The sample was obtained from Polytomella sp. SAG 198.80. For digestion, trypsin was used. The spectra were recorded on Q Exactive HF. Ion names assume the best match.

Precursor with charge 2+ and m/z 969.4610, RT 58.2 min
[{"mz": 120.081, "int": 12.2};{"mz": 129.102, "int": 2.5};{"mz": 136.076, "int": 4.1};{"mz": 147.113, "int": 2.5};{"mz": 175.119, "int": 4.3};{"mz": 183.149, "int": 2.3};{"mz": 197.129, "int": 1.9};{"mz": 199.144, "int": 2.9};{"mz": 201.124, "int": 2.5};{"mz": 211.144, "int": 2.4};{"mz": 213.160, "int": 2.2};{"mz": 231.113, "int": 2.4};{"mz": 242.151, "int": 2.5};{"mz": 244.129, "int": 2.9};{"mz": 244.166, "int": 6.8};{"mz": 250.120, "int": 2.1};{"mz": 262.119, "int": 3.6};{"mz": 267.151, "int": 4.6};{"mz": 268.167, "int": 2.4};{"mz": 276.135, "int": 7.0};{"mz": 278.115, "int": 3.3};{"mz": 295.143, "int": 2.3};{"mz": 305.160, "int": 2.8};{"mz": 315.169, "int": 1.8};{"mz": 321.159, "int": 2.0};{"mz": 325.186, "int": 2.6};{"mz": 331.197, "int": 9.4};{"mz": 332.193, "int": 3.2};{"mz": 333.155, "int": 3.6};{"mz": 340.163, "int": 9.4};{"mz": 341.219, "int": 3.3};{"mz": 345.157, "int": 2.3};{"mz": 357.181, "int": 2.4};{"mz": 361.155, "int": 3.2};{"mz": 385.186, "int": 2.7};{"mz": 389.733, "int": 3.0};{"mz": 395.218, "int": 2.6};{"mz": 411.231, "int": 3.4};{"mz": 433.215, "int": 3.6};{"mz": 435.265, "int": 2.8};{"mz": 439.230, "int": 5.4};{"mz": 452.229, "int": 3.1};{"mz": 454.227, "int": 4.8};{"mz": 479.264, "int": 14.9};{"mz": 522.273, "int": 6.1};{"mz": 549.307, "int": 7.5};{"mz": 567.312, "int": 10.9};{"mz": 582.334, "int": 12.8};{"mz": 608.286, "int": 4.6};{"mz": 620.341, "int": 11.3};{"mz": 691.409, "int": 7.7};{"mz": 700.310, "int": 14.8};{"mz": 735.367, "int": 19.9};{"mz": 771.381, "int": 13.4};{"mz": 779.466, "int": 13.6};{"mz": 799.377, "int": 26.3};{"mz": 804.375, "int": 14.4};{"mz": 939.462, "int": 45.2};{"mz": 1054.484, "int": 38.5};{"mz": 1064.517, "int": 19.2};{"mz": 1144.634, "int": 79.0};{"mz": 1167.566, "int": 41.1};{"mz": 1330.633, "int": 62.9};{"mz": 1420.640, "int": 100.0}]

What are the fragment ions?
F immonium = 120.081 | y1-H2O+ = 129.102 | Y immonium = 136.076 | y1+ = 147.113 | y2+ = 244.166 | internal-FGG = 262.119 | b3+ = 276.135 | y3+ = 331.197 | internal-FGGA = 333.155 | y5+ = 549.307 | b7+ = 608.286 | y6+ = 620.341 | y7+ = 735.367 | y9+ = 939.462 | y10+ = 1054.484 | y11+ = 1167.566 | y12+ = 1330.633

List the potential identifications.
GAFFGGAYLDGFDAAFSPK
Est. probability: 99%

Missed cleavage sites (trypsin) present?
Zero missed sites.